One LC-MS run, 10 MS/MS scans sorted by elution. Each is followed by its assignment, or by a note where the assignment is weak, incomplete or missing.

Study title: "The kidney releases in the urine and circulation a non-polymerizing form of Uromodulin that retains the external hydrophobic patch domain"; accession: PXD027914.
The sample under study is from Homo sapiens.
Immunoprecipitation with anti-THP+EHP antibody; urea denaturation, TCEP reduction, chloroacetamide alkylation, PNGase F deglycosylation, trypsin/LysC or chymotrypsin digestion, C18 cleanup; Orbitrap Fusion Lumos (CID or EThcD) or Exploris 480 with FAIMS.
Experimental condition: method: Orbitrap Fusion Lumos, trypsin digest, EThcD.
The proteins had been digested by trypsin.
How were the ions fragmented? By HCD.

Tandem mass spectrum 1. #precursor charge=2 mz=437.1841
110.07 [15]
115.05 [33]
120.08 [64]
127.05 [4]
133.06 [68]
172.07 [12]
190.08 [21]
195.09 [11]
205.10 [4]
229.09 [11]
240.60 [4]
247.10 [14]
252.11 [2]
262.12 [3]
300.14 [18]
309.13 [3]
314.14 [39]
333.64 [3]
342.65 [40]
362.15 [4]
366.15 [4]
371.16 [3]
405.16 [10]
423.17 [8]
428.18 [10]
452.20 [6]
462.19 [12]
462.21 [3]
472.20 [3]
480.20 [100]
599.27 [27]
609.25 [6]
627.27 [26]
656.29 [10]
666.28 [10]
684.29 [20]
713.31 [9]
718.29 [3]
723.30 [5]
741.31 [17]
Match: HGGGGGGFGGGG - secure, 99%
Modified residues: none | Organism: Homo sapiens | Neutral mass: 872.354 Da | Termini: one end was not made by the enzyme
Interpreted peaks: y2 at 133.06, y3 at 190.08, y4 at 247.10, b2 at 195.09, b3 at 252.11, b4 at 309.13, b5 at 366.15, b6 at 423.17, b7 at 480.20, b7²⁺ at 240.60, b8 at 627.27, b8²⁺ at 314.14, b9 at 684.29, b9²⁺ at 342.65, b10 at 741.31, b10²⁺ at 371.16, y2-H2O at 115.05, y3-H2O at 172.07, y4-H2O at 229.09, b6-H2O at 405.16, b7-H2O at 462.19, b8-H2O at 609.25, b9-H2O at 666.28, b9-H2O²⁺ at 333.64, b10-H2O at 723.30, b10-H2O²⁺ at 362.15, a7 at 452.20, a8 at 599.27, a9 at 656.29, a10 at 713.31, parent-H2O²⁺ at 428.18, internal GF at 205.10, internal GGF at 262.12, imm. H at 110.07, imm. F at 120.08

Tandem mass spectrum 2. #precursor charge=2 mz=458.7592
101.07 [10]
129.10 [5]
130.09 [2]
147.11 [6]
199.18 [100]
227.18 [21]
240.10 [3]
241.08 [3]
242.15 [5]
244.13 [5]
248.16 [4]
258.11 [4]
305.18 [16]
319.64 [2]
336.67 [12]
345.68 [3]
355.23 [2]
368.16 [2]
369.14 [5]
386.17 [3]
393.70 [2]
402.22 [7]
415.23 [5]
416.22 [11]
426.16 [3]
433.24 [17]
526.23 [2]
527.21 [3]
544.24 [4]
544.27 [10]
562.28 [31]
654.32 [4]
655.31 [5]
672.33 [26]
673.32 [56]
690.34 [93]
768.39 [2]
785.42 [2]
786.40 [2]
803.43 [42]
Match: LLQEQGTK - secure, 99%
Modified residues: none | Neutral mass: 915.504 Da | Termini: one end was not made by the enzyme
Interpreted peaks: y1 at 147.11, y2 at 248.16, y3 at 305.18, y4 at 433.24, y5 at 562.28, y6 at 690.34, y6²⁺ at 345.68, y7 at 803.43, y7²⁺ at 402.22, b2 at 227.18, b3 at 355.23, y1-H2O at 129.10, y1-NH3 at 130.09, y4-H2O at 415.23, y4-NH3 at 416.22, y5-H2O at 544.27, y6-H2O at 672.33, y6-NH3 at 673.32, y6-H2O²⁺ at 336.67, y7-H2O at 785.42, y7-NH3 at 786.40, y7-NH3²⁺ at 393.70, a2 at 199.18, internal QE-H2O at 240.10, internal LQ at 242.15, internal QE at 258.11, internal QEQ-H2O at 368.16, internal QEQ at 386.17, imm. Q at 101.07

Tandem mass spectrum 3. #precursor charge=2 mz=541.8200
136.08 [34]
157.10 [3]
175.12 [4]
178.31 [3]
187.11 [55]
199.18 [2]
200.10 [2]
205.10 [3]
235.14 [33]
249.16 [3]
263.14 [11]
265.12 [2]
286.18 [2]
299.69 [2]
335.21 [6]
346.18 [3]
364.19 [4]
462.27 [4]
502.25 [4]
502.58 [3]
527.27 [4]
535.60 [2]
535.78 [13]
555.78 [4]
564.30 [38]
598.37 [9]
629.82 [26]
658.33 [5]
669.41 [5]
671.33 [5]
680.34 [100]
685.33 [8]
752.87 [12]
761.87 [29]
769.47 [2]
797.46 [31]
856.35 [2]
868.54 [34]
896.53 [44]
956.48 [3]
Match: RLTVGAAQVPA - favoured, 70%
Neutral mass: 1081.625 Da
Interpreted peaks: y2 at 187.11, y3 at 286.18, b6 at 598.37, b6²⁺ at 299.69, b7 at 669.41, b7²⁺ at 335.21, b8 at 797.46, b9 at 896.53, a8 at 769.47, a9 at 868.54, internal GAA at 200.10

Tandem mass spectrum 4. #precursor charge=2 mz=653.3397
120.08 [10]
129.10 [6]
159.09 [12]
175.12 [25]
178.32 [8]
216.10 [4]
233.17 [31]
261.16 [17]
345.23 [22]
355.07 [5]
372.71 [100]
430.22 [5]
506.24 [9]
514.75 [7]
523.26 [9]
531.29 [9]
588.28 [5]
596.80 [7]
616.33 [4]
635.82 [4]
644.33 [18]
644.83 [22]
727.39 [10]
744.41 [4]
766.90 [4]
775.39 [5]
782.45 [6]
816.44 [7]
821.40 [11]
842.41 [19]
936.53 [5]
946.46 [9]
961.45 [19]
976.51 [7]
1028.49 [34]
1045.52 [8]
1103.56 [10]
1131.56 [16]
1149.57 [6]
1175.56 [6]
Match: LFWDGRGEGLR - secure, 99%
Modified residues: none | Organism: Homo sapiens | Neutral mass: 1304.665 Da | Termini: one end was not made by the enzyme
Interpreted peaks: y1 at 175.12, y3 at 345.23, y5 at 531.29, y7 at 744.41, y7²⁺ at 372.71, y8²⁺ at 430.22, y9 at 1045.52, y9²⁺ at 523.26, y10²⁺ at 596.80, b2 at 261.16, b6 at 775.39, b8 at 961.45, b10 at 1131.56, y7-NH3 at 727.39, y8-NH3 at 842.41, y9-NH3 at 1028.49, y9-NH3²⁺ at 514.75, y10-NH3 at 1175.56, y10-NH3²⁺ at 588.28, a2 at 233.17, a10 at 1103.56, parent-H2O²⁺ at 644.33, parent-NH3²⁺ at 644.83, imm. F at 120.08, imm. W at 159.09

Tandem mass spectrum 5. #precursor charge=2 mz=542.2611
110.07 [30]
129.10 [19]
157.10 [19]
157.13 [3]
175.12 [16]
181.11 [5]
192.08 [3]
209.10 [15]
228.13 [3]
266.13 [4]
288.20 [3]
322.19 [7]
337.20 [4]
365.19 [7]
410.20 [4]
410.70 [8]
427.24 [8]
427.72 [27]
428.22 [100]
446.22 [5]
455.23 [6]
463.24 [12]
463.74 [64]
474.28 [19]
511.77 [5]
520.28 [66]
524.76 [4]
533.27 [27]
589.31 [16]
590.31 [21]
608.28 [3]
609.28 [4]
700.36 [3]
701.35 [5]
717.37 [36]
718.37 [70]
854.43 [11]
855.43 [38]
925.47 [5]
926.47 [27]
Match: NTLYLQMNS - uncertain, 50%
Neutral mass: 1082.508 Da
Interpreted peaks: nothing assigned

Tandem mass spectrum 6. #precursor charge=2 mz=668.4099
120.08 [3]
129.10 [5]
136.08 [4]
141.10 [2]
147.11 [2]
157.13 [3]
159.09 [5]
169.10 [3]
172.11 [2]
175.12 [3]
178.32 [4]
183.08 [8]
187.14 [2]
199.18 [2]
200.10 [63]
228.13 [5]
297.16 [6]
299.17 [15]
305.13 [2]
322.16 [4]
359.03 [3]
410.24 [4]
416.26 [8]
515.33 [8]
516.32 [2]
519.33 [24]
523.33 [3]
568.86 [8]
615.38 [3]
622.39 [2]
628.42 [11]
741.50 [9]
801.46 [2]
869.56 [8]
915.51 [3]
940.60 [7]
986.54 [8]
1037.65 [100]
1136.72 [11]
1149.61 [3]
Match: AQVPAQLLVGALR - secure, 99%
Modified residues: none | Organism: Homo sapiens | Neutral mass: 1334.805 Da | Termini: one end was not made by the enzyme
Interpreted peaks: y1 at 175.12, y4 at 416.26, y5 at 515.33, y6 at 628.42, y7 at 741.50, y8 at 869.56, y9 at 940.60, y10 at 1037.65, y10²⁺ at 519.33, y11 at 1136.72, y11²⁺ at 568.86, b2 at 200.10, b3 at 299.17, b2-NH3 at 183.08, a2 at 172.11, internal PA-CO at 141.10, internal PA at 169.10, internal QV at 228.13, internal PAQ at 297.16, internal PAQL at 410.24, internal PAQLL at 523.33, internal PAQLLV at 622.39

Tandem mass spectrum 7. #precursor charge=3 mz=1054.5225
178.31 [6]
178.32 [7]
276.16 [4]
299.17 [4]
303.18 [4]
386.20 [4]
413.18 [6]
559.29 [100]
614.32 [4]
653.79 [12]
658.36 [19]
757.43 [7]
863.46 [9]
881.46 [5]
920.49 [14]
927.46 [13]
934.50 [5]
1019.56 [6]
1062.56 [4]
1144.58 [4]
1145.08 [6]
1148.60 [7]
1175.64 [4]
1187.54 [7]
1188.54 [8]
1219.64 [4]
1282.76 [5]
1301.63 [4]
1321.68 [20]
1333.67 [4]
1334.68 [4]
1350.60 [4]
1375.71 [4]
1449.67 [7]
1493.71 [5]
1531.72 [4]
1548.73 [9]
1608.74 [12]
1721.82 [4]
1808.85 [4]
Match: TGMETPTGVC[Carbamidomethyl]AALAAAGVQPHSLDLSHNSLR - uncertain, 60%
Neutral mass: 3160.546 Da
Interpreted peaks: y12 at 1375.71, y22²⁺ at 1144.58, y26²⁺ at 1321.68, y29-NH3²⁺ at 1493.71, y22²⁺ isotope at 1145.08

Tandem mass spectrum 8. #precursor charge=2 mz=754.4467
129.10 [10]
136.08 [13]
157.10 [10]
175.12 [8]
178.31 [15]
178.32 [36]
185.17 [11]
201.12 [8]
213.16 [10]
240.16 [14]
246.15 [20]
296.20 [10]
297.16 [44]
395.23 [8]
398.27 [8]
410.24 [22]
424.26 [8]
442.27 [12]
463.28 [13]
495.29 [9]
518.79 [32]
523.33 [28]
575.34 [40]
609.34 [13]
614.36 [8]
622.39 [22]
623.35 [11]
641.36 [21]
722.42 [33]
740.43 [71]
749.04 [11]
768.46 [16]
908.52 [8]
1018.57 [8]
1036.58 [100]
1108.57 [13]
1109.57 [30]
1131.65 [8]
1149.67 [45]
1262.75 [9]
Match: LTVGAAQVPAQLLVGA - probable, 90%
Modified residues: none | Organism: Homo sapiens | Neutral mass: 1506.879 Da | Termini: one end was not made by the enzyme
Interpreted peaks: y3 at 246.15, y8 at 768.46, b5 at 442.27, b7 at 641.36, b8 at 740.43, b10 at 908.52, b11 at 1036.58, b12 at 1149.67, b13 at 1262.75, b3-H2O at 296.20, b5-H2O at 424.26, b6-H2O at 495.29, b7-H2O at 623.35, b8-H2O at 722.42, b11-H2O at 1018.57, b12-H2O at 1131.65, internal VG-CO at 129.10, internal VG at 157.10, internal LV-CO at 185.17, internal TV at 201.12, internal LV at 213.16, internal PAQ at 297.16, internal PAQL at 410.24, internal PAQLL at 523.33, internal PAQLLV at 622.39

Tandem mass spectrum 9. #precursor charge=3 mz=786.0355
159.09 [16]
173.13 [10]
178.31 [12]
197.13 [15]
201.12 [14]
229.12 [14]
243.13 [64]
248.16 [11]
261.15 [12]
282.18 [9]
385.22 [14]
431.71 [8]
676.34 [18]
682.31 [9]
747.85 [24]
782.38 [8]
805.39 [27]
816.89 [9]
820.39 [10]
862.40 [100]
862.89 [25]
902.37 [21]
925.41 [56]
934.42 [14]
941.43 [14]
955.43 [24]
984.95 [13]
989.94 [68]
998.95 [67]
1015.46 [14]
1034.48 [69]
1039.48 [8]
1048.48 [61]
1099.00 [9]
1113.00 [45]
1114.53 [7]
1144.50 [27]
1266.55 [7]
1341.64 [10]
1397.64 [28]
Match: none found
Neutral mass: 2355.085 Da

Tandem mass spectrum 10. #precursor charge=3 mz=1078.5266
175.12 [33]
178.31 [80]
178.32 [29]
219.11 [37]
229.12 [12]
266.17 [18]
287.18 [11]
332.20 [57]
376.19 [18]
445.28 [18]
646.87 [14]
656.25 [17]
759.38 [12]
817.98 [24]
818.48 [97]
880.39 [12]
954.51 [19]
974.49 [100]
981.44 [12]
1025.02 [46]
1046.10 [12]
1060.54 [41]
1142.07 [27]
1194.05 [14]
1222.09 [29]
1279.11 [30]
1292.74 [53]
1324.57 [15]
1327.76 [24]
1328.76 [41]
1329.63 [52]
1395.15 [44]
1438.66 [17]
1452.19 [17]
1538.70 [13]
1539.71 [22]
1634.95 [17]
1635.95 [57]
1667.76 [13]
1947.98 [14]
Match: FALLMTNC[Carbamidomethyl]YATPSSN[Ammonia-loss]ATDPLKYFIIQDR - outside chance, 35%
Neutral mass: 3232.558 Da
Interpreted peaks: y1 at 175.12, y7 at 954.51, y10 at 1292.74, y10²⁺ at 646.87, y17 at 1947.98, y17²⁺ at 974.49, y18²⁺ at 1025.02, y19²⁺ at 1060.54, y20²⁺ at 1142.07, y22²⁺ at 1279.11, y23²⁺ at 1329.63, y24²⁺ at 1395.15, b2 at 219.11, b3 at 332.20, b4 at 445.28, b14-H2O at 1539.71